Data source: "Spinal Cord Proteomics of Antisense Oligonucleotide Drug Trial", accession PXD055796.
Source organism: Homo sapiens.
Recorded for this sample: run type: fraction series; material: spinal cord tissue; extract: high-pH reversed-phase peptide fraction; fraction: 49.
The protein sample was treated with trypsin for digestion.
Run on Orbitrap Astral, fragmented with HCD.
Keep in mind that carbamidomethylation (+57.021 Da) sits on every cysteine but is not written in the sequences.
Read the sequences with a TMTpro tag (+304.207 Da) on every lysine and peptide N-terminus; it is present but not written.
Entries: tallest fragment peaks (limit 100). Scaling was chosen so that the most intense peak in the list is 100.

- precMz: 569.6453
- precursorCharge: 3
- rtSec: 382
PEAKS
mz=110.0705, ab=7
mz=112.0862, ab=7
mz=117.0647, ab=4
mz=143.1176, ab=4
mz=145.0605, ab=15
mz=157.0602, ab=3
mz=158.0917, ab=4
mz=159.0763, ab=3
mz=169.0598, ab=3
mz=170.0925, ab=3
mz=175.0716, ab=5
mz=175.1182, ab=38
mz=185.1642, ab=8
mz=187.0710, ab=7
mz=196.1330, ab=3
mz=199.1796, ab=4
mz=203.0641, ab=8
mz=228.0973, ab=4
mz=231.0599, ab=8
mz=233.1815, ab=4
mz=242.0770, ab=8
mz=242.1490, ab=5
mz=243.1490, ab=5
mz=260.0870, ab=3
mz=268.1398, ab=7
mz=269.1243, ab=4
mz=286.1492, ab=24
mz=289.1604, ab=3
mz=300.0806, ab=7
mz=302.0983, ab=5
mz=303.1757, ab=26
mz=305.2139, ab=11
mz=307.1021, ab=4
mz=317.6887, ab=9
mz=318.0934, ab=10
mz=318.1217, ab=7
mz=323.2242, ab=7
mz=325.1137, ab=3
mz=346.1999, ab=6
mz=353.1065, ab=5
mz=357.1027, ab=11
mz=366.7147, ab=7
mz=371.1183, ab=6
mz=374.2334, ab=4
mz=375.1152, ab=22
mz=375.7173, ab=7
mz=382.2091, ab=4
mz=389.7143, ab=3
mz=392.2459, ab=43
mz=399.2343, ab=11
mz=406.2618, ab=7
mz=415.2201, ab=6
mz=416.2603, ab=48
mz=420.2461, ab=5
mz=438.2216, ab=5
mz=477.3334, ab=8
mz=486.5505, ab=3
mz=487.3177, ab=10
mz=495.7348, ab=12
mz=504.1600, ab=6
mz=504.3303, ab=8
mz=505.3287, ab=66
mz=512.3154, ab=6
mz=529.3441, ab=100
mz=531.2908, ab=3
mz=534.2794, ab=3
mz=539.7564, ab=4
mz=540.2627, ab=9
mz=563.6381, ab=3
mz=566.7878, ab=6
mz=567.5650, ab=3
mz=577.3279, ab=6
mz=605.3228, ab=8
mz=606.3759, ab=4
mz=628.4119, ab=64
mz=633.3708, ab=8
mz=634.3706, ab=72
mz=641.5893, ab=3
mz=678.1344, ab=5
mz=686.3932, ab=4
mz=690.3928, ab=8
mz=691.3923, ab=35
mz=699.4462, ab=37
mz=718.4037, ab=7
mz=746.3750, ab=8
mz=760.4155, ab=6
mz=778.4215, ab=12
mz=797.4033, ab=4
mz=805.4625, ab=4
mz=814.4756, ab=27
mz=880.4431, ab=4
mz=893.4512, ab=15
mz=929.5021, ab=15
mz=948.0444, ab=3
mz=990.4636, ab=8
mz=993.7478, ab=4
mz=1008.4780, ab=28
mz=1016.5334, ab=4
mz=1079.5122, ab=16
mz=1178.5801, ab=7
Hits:
1. SLEGSDDAVLLQR - firm, 99%
Modified residues: only the fixed ones; Molecular formula: C66[13C]7H124N18[15N]2O26; Precursor error: -1.8 ppm; Explained intensity: 74%; Bonds covered: 12 of 12; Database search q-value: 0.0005; Source protein: Dystrophin (DMD, P11532); Location: 2765-2777; Species: Homo sapiens; Precursor neutral mass: 1705.914 Da
Marked peaks: 112.0862: imm. R-NH3, 117.0647: int GS-CO, 145.0605: int GS, 158.0917: y1-NH3, 159.0763: int EG-CO, 169.0598: int EG-H2O, 175.0716: int SD-CO, 175.1182: y1, 187.0710: int EG, 203.0641: int SD, 231.0599: int DD, 242.0770: int GSD-H2O, 242.1490: int LQ, 260.0870: int GSD, 286.1492: y2-NH3, 300.0806: int SDD-H2O, 302.0983: int DDA, 303.1757: y2, 305.2139: tag ion, 318.0934: int SDD, 375.1152: int GSDD, 392.2459: b1, 399.2343: y3-NH3, 416.2603: y3, 477.3334: a2, 487.3177: b2-H2O, 505.3287: b2, 512.3154: y4-NH3, 529.3441: y4, 563.6381: precursor-H2O³⁺, 606.3759: a3, 628.4119: y5, 634.3706: b3, 691.3923: b4, 699.4462: y6, 760.4155: b5-H2O, 778.4215: b5, 814.4756: y7, 893.4512: b6, 929.5021: y8, 990.4636: b7-H2O, 1008.4780: b7, 1016.5334: y9, 1079.5122: b8, 1178.5801: b9